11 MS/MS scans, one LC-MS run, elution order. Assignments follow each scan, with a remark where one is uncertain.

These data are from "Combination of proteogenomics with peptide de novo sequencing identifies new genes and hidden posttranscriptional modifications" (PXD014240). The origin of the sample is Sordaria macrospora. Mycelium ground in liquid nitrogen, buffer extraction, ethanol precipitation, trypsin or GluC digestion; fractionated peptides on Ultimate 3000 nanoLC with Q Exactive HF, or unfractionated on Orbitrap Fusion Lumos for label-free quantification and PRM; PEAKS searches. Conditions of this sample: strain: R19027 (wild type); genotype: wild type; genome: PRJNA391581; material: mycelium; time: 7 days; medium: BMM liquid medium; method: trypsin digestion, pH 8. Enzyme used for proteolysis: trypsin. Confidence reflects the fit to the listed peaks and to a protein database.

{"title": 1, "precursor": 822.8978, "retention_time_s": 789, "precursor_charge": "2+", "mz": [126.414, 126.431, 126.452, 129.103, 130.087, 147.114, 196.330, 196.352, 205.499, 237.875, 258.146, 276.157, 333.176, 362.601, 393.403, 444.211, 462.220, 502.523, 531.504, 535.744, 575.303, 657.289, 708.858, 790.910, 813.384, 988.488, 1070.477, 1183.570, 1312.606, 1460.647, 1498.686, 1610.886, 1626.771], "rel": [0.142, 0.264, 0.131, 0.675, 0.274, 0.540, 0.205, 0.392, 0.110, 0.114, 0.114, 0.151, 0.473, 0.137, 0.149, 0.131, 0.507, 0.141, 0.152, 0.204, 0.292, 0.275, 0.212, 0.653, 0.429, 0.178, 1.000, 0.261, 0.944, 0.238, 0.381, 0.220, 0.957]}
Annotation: 1070.477 -> b_11+; 1312.606 -> b_13+; 129.103 -> y_1-H2O+; 147.114 -> y_1+; 462.220 -> y_4+; 333.176 -> y_3+; 813.384 -> b_8+; 1498.686 -> b_15+; 575.303 -> y_5+; 657.289 -> b_6+; 130.087 -> y_1-NH3+; 1183.570 -> b_12+; 535.744 -> b_11++; 988.488 -> y_10+; 276.157 -> y_2+; 444.211 -> y_4-H2O+; 258.146 -> y_2-H2O+
Match: SPSNRN[+0.9840]GVGAEIEGEK (prob. 0.90)
Residues the ladder does not order: S1-N6, G7-V8, G9-E11

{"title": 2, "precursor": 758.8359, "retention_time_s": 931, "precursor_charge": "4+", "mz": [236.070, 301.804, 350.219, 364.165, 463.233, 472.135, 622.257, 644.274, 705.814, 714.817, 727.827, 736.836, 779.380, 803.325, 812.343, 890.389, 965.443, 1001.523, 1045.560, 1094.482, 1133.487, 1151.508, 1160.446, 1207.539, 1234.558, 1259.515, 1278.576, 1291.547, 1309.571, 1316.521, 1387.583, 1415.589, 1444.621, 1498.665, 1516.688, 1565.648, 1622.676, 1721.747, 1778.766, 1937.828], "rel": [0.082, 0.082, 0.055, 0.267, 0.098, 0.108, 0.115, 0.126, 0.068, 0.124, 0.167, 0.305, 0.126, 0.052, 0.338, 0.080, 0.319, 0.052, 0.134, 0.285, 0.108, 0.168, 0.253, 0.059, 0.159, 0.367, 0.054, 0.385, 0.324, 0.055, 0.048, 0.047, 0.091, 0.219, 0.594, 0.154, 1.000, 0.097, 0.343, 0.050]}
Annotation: 1622.676 -> y_15+; 1778.766 -> y_17+; 1309.571 -> b_12+; 965.443 -> b_8+; 1094.482 -> b_9+; 364.165 -> y_3+; 1151.508 -> b_10+; 1234.558 -> b_11-H2O+; 1565.648 -> y_14+; 779.380 -> b_6+; 1133.487 -> b_10-H2O+; 463.233 -> y_4+; 1721.747 -> y_16+; 236.070 -> y_2+; 350.219 -> b_3+; 1278.576 -> y_11+; 803.325 -> y_15-NH3++
Match: VIHHYEGEEGTGVGGDDNGRETEEVKGC[+57.0215] isolated at M+2 (prob. 0.90)
Residues the ladder does not order: V1-H3, H4-E6, G7-E8, G15-D17, N18-E24, G27-C28

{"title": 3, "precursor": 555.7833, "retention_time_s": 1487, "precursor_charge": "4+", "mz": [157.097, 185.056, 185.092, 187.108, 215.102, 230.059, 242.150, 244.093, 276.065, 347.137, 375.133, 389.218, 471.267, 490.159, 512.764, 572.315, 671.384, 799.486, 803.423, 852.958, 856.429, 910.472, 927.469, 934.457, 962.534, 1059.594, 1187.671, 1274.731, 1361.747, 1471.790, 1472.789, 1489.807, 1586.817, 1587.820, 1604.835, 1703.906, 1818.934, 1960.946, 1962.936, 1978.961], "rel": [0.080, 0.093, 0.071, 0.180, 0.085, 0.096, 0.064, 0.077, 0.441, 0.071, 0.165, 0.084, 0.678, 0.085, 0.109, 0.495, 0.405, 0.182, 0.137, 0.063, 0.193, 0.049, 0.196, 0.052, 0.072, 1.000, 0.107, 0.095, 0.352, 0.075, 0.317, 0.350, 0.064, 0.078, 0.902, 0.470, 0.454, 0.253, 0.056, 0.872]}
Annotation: 1059.594 -> y_9+; 1604.835 -> y_14+; 1978.961 -> y_17+; 471.267 -> y_4+; 572.315 -> y_5+; 1703.906 -> y_15+; 1818.934 -> y_16+; 276.065 -> int. C[+57.0215]D; 671.384 -> y_6+; 1361.747 -> y_12+; 1489.807 -> y_13+; 1472.789 -> y_13-NH3+; 1960.946 -> y_17-H2O+; 799.486 -> y_7+; 187.108 -> int. DV-CO; 375.133 -> int. C[+57.0215]DV; 1274.731 -> y_11+; 215.102 -> int. DV; 490.159 -> int. C[+57.0215]DVD; 389.218 -> int. KPY; 1587.820 -> y_14-NH3+; 244.093 -> int. DQ; 1471.790 -> y_13-H2O+; 962.534 -> y_8+; 242.150 -> b_3+; 1586.817 -> y_14-H2O+
Match: AGIC[+57.0215]DVDQSSKPYKVTPQAR (prob. 0.99)
Residues the ladder does not order: A1-I3, S10-K11, P17-R20

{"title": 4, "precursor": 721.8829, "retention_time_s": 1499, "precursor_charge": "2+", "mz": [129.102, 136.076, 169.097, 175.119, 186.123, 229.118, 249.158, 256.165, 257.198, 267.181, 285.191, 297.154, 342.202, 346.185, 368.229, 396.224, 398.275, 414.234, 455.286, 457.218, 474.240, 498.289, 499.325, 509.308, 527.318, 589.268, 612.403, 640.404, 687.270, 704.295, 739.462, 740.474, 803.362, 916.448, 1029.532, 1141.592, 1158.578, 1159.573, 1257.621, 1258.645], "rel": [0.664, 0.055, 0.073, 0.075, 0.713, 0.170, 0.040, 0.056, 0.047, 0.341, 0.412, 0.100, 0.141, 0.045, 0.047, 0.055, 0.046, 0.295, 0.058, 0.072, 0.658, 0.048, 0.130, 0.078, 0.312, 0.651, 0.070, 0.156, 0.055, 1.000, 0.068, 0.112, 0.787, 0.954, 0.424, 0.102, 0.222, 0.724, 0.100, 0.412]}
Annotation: 704.295 -> y_6+; 916.448 -> y_8+; 803.362 -> y_7+; 186.123 -> b_2+; 474.240 -> y_4+; 589.268 -> y_5+; 1029.532 -> y_9+; 285.191 -> b_3+; 267.181 -> b_3-H2O+; 527.318 -> b_5+; 414.234 -> b_4+; 1158.578 -> y_10+; 229.118 -> int. VE; 640.404 -> b_6+; 342.202 -> int. VEI; 499.325 -> a_5+; 509.308 -> b_5-H2O+; 175.119 -> y_1+; 169.097 -> b_2-NH3+; 457.218 -> y_4-NH3+; 612.403 -> a_6+; 455.286 -> int. VEIL; 396.224 -> b_4-H2O+; 687.270 -> y_6-NH3+; 257.198 -> a_3+; 346.185 -> y_3+
Match: GKVEILVN[+0.9840]DQGNR (prob. 0.99)
Residues the ladder does not order: G1-K2, G11-N12

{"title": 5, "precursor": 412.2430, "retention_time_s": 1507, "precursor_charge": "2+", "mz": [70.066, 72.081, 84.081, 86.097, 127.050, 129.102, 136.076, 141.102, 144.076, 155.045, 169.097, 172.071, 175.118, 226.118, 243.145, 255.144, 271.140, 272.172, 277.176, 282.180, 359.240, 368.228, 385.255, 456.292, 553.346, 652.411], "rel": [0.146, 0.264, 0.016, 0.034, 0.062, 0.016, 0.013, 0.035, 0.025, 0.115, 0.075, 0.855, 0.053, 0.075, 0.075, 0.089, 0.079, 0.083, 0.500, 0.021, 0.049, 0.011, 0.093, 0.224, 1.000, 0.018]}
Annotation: 553.346 -> y_5+; 172.071 -> b_2+; 277.176 -> y_5++; 72.081 -> Imm-V; 456.292 -> y_4+; 70.066 -> Imm-P; 155.045 -> b_2-NH3+; 385.255 -> y_3+; 255.144 -> y_2-NH3+; 272.172 -> y_2+; 271.140 -> b_3+; 169.097 -> int. PA; 243.145 -> a_3+; 175.118 -> y_1+; 141.102 -> int. PA-CO; 86.097 -> Imm-L/I; 144.076 -> a_2+; 282.180 -> int. PAL; 652.411 -> y_6+; 368.228 -> y_3-NH3+
Match: GNVPALPR (prob. 0.99)
Residues the ladder does not order: G1-N2

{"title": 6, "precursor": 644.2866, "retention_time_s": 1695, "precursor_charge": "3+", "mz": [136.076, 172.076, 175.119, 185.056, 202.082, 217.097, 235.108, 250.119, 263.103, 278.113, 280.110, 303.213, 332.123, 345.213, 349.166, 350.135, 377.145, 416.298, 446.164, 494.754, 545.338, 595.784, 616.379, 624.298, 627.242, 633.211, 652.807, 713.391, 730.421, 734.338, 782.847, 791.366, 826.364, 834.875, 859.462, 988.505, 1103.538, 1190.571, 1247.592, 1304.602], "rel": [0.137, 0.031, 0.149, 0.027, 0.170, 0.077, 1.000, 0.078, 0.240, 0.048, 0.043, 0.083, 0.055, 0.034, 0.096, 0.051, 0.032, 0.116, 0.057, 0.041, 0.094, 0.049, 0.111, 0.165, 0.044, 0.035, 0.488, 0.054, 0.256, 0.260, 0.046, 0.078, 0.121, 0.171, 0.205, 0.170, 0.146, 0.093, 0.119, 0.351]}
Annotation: 235.108 -> a_2+; 652.807 -> y_12++; 1304.602 -> y_12+; 734.338 -> y_13++; 730.421 -> y_6+; 263.103 -> b_2+; 859.462 -> y_7+; 834.875 -> y_15++; 988.505 -> y_8+; 202.082 -> int. SN; 624.298 -> y_11++; 175.119 -> y_1+; 1103.538 -> y_9+; 136.076 -> Imm-Y; 826.364 -> y_15-NH3++; 1247.592 -> y_11+; 416.298 -> y_3+; 616.379 -> y_5+; 545.338 -> y_4+; 1190.571 -> y_10+; 303.213 -> y_2+; 791.366 -> y_14++; 250.119 -> int. NY-CO; 446.164 -> b_4-H2O+; 332.123 -> b_3-H2O+; 713.391 -> y_6-NH3+; 350.135 -> b_3+; 595.784 -> y_10++; 278.113 -> int. NY; 782.847 -> y_14-NH3++; 627.242 -> b_5+; 494.754 -> y_8++
Match: DFSNYGGSDEENAEIKR (prob. 0.99)
Residues the ladder does not order: D1-F2

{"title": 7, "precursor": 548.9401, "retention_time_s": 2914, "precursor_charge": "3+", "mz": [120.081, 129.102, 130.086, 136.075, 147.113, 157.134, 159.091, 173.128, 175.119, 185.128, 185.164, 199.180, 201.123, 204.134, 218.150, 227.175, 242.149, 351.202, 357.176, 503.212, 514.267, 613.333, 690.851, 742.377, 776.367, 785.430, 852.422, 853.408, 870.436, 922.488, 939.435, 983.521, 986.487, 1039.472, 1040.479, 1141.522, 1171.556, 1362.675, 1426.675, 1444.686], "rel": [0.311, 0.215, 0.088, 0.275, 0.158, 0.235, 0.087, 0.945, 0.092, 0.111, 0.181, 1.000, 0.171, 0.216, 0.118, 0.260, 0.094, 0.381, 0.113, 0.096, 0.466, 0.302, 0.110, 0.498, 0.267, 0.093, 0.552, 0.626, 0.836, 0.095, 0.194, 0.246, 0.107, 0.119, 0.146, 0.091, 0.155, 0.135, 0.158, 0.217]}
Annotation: 173.128 -> a_2+; 1444.686 -> y_12+; 129.102 -> y_1-H2O+; 201.123 -> b_2+; 147.113 -> y_1+; 1426.675 -> y_12-H2O+; 218.150 -> y_2+; 986.487 -> y_8+; 922.488 -> y_8-CH4SO+; 785.430 -> y_7-CH4SO+; 130.086 -> y_1-NH3+; 159.091 -> Imm-W
Match: SLEESIHM[+15.9949]GQWLAK (prob. 0.35)

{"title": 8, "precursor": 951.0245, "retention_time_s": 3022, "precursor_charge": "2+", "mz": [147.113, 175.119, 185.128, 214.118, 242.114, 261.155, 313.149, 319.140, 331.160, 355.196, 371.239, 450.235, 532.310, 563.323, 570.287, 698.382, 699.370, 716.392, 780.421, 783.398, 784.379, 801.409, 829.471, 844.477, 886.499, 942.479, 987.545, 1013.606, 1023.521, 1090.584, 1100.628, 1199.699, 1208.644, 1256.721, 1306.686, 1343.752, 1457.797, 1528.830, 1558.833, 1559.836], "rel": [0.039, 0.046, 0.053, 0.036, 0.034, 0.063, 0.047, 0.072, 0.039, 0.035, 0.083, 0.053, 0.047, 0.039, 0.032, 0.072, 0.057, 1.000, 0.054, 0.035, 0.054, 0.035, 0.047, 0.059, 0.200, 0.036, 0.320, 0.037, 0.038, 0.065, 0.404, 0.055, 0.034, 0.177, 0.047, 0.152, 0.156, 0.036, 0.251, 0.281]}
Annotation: 716.392 -> y_7+; 1100.628 -> y_11+; 987.545 -> y_10+; 886.499 -> y_9+; 1256.721 -> y_13+; 1457.797 -> y_15+; 1343.752 -> y_14+; 698.382 -> y_7-H2O+; 261.155 -> y_2+; 699.370 -> y_7-NH3+; 1199.699 -> y_12+; 784.379 -> b_9-NH3+; 185.128 -> b_2+; 829.471 -> y_8+; 532.310 -> y_5+; 147.113 -> y_1+; 331.160 -> int. ASTA; 1528.830 -> y_16+; 783.398 -> b_9-H2O+; 801.409 -> b_9+; 355.196 -> b_4-H2O+; 242.114 -> int. PSG; 570.287 -> int. PSGTIN
Match: IASTANSGVITGIPSGTINK (prob. 0.99)
Residues the ladder does not order: I1-A2, S3-T4, P14-S15, G16-I18

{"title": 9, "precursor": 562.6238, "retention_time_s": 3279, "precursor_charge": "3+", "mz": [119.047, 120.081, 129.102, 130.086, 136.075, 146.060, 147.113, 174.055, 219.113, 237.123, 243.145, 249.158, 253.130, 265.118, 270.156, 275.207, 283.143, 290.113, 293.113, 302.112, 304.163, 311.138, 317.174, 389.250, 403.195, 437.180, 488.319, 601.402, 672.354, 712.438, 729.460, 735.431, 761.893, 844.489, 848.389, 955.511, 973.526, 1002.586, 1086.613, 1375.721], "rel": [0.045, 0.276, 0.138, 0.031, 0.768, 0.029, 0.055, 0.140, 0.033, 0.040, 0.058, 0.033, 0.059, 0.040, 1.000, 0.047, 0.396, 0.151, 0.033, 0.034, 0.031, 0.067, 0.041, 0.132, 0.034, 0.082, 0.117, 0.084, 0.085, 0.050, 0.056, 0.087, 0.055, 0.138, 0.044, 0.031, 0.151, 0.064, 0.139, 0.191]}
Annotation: 136.075 -> Imm-Y; 283.143 -> a_2+; 120.081 -> Imm-F; 1375.721 -> y_11+; 290.113 -> int. AW[+31.9898]; 973.526 -> y_8+; 1086.613 -> y_9+; 844.489 -> y_7+; 129.102 -> y_1-H2O+; 389.250 -> y_3+; 488.319 -> y_4+; 601.402 -> y_5+; 437.180 -> int. FAW[+31.9898]; 311.138 -> b_2+; 243.145 -> int. NK; 729.460 -> y_6+; 147.113 -> y_1+; 761.893 -> y_12++; 712.438 -> y_6-NH3+; 275.207 -> y_2+; 403.195 -> int. AW[+31.9898]L; 219.113 -> int. FA; 955.511 -> y_8-H2O+; 130.086 -> y_1-NH3+
Match: YFAW[+31.9898]LEDQLVNKK (prob. 0.90)
Residues the ladder does not order: A3-W4

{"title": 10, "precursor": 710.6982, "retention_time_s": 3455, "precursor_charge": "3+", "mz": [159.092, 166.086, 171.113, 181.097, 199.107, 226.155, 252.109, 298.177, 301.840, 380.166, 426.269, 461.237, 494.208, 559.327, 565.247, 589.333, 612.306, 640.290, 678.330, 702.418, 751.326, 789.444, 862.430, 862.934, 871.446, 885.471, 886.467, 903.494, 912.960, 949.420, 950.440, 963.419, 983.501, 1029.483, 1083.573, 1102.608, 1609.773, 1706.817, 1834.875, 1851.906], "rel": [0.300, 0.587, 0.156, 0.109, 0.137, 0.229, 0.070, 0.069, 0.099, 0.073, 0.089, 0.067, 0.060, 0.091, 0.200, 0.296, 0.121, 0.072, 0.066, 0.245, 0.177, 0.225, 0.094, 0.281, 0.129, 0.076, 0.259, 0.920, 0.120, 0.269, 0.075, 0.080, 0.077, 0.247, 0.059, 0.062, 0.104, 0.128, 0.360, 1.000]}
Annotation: 1851.906 -> b_16+; 903.494 -> b_8+; 166.086 -> y_1+; 1834.875 -> b_16-NH3+; 159.092 -> Imm-W; 589.333 -> b_5+; 886.467 -> b_8-NH3+; 1029.483 -> y_8+; 702.418 -> b_6+; 226.155 -> b_2+; 789.444 -> b_7+; 171.113 -> int. PT-CO; 199.107 -> int. PT; 1706.817 -> b_15-NH3+; 181.097 -> int. PT-H2O; 862.430 -> b_15++; 426.269 -> b_4+; 885.471 -> b_8-H2O+; 380.166 -> int. HNQ; 252.109 -> int. NH; 298.177 -> int. PTV; 461.237 -> int. PTVY; 494.208 -> int. NHNQ; 1083.573 -> b_10-H2O+
Match: KPTVYLSNPTWANHNQIF (prob. 0.99)
Residues the ladder does not order: K1-P2, T3-V4, P9-T10, W11-N15

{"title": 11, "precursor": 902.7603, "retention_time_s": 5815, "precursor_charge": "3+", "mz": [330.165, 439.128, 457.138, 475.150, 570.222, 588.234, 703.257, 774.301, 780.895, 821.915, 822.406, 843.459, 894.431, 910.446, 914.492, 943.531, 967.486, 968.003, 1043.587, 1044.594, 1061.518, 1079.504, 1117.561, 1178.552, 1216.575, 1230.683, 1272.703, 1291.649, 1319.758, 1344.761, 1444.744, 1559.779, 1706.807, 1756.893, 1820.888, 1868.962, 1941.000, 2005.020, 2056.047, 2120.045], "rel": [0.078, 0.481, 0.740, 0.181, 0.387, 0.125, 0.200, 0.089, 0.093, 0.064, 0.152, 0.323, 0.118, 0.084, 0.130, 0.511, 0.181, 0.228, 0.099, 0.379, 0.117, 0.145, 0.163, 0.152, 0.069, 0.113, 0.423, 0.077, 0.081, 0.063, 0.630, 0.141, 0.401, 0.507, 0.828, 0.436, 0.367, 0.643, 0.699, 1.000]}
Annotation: 457.138 -> b_4-H2O+; 1444.744 -> y_14+; 943.531 -> y_9+; 1272.703 -> y_12+; 1706.807 -> y_16+; 570.222 -> b_5-H2O+; 703.257 -> b_6+; 475.150 -> b_4+; 1559.779 -> y_15+; 588.234 -> b_5+; 774.301 -> b_7+; 910.446 -> y_17++; 330.165 -> int. TLD
Match: C[+39.9949]ETTLDALLM[+15.9949]DGDTLDSGAVANLRR (prob. 0.35)